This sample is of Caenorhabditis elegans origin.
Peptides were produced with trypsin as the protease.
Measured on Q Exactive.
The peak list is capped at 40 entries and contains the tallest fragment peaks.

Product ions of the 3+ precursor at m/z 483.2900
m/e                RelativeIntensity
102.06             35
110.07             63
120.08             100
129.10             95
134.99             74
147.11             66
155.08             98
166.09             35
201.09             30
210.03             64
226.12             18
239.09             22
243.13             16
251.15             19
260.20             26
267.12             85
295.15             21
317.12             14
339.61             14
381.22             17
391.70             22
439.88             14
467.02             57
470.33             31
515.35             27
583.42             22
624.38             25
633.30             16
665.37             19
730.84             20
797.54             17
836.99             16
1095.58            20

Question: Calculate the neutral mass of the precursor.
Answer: The m/z less the proton mass (1.00728), all multiplied by 3, is 1446.848 Da.

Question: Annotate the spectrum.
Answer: y1 +K at 147.11, y2 +L at 260.20, y4 +PL at 470.33, y5 +L at 583.42, y7 +TL at 797.54, y11^2 at 624.38, b2 +EA at 201.09, y1-H2O at 129.10, y9-H2O^2 at 515.35, b6-H2O at 633.30, a1 at 102.06, immonium H at 110.07

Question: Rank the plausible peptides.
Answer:
- EAAELHTLLPLLK, almost certain, 99%

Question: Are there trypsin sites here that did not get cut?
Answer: No missed sites.

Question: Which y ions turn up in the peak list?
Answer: y1, y2, y4, y5, y7 and y11.